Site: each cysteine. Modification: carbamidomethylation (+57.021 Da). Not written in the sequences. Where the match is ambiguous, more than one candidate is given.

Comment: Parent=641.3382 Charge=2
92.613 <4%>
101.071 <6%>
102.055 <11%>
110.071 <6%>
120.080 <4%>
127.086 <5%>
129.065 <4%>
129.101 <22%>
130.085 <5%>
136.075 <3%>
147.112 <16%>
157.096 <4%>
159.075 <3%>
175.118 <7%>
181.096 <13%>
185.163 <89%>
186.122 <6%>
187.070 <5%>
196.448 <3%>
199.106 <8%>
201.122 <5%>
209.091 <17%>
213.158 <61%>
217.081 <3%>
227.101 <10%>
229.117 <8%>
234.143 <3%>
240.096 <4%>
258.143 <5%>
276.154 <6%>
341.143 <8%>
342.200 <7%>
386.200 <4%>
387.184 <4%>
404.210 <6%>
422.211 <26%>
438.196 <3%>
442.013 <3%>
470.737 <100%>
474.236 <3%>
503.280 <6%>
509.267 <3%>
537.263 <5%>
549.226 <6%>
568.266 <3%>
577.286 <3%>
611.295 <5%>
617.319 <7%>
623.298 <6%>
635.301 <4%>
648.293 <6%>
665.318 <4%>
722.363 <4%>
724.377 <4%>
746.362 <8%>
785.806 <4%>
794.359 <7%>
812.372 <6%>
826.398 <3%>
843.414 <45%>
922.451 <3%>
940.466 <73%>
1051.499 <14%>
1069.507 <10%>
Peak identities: {"147.11": "y1", "276.15": "y2", "404.21": "y3", "503.28": "y4", "617.32": "y5", "746.36": "y6", "843.41": "y7", "422.21": "y7++", "940.47": "y8", "470.74": "y8++", "1069.51": "y9", "213.16": "b2", "342.20": "b3", "129.10": "y1-H2O", "130.09": "y1-NH3", "258.14": "y2-H2O", "386.20": "y3-H2O", "387.18": "y3-NH3", "922.45": "y8-H2O", "1051.50": "y9-H2O", "185.16": "a2", "199.11": "internal-EP-CO", "201.12": "internal-VE-CO", "209.09": "internal-EP-H2O", "227.10": "internal-EP", "229.12": "internal-VE", "341.14": "internal-PEN", "438.20": "internal-PPEN", "537.26": "internal-PPENV", "568.27": "internal-PENVQ", "665.32": "internal-PPENVQ", "101.07": "imm. Q", "102.06": "imm. E"}
Hits: {"IVEPPENVQEK": "near certain, 99%"}
PTMs: none
Formula: C56H92N14O20
Backbone bonds with an ion: 9 of 10
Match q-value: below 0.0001
Source protein: CCR4-NOT transcription complex subunit 1 (CNOT1, A0A671VCP4)
Position in protein: 1049-1059
Species: Sparus aurata
Residues the ladder does not order: I1-V2

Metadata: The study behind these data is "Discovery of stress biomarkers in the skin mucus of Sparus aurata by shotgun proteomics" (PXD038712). The sample was obtained from Sparus aurata. Conditions of this sample: material: skin mucus; treatment: repeated net-handling. The sample was digested using trypsin. Which instrument? Q Exactive.